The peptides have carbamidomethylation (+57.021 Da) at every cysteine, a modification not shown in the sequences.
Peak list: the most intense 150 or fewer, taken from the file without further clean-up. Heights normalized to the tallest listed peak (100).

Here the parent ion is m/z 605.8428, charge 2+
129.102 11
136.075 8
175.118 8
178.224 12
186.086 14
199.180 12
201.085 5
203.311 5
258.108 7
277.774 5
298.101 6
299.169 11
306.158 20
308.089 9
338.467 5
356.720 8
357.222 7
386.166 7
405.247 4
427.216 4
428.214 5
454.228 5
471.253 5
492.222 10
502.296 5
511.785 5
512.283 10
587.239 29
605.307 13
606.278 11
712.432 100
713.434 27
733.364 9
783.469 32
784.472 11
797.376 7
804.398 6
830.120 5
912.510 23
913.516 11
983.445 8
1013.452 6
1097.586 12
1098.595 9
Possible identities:
1. IGQEAPIEVVR	99%
PTMs: none
Theoretical neutral mass: 1209.6717 Da
Mass error: -0.6 ppm
Source protein: Trypsin (MSMEG_5070, A0R2D2)
Residues: 469-479
Organism: Mycolicibacterium smegmatis
Neutral mass: 1209.671 Da
Assignments: 175.118 is y1 | 502.296 is y4 | 712.432 is y6 | 356.720 is y6^2 | 783.469 is y7 | 912.510 is y8 | 1097.586 is y10 | 299.169 is b3 | 428.214 is b4 | 511.785 is y9-H2O^2 | 186.086 is int(GQ) | 201.085 is int(EA) | 258.108 is int(QE) | 386.166 is int(GQEA) | 357.222 is y6^2 M+1 | 713.434 is y6 M+1 | 784.472 is y7 M+1 | 913.516 is y8 M+1 | 1098.595 is y10 M+1
Likely co-fragmented peptide: REDGEPITDAQIADMR, charge 3, m/z 606.29; its peaks: 306.158 is y2 | 492.222 is y4 | 587.239 is b5 | 605.307 is y5 | 733.364 is y6 | 797.376 is b7 | 804.398 is y7 | 1013.452 is b9

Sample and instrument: The sample originates from Mycolicibacterium smegmatis. Conditions of this sample: material: cells; genotype: CarD-FLAG; treatment: anhydrotetracycline induction; dose: 1 ng/mL anhydrotetracycline; time: stationary phase (24 h); medium: Middlebrook 7H9 with 0.2% glycerol and 0.05% Tween 80; extract: anti-FLAG immunoprecipitation eluate. The proteins had been digested by trypsin. These are HCD spectra acquired on Orbitrap Fusion Lumos.